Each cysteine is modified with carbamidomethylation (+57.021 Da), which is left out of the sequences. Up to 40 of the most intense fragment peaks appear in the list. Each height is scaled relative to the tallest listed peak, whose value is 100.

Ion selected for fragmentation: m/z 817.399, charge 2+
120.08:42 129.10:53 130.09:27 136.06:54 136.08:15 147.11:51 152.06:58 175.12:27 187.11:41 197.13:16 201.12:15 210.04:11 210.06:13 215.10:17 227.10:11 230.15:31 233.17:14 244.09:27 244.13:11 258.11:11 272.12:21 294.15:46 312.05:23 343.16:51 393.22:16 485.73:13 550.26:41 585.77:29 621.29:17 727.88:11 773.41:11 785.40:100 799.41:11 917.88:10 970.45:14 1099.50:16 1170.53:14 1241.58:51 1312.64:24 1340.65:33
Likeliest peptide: DLQERADAAEAAVM[Oxidation]K
Confidence: 0.90
Other contenders: none in contention
Modifications: oxidation on M14 | Share of listed intensity explained: 59% | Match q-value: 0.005 | Measured neutral mass: 1632.783 Da | Residues whose order the peaks leave open: D1-A9
Identified fragments:
129.10 y1-18
130.09 y1-17
147.11 y1
201.12 a2
230.15 y2-64
258.11 internal ADA
272.12 internal AAE
294.15 y2
343.16 internal AAEA
393.22 y3
485.73 b9^2
550.26 b10^2
585.77 b11^2
621.29 b12^2
785.40 p-64^2
970.45 b9
1099.50 b10
1170.53 b11
1241.58 b12
1340.65 b13

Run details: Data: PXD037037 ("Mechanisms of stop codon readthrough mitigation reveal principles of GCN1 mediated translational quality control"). Species in the dataset: Caenorhabditis elegans and Homo sapiens. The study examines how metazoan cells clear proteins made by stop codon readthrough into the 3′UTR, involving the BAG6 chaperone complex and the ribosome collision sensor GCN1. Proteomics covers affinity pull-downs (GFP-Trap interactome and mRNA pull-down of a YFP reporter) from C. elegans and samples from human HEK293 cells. The peptides result from digestion with trypsin. Recorded with HCD fragmentation (instrument: Q Exactive HF).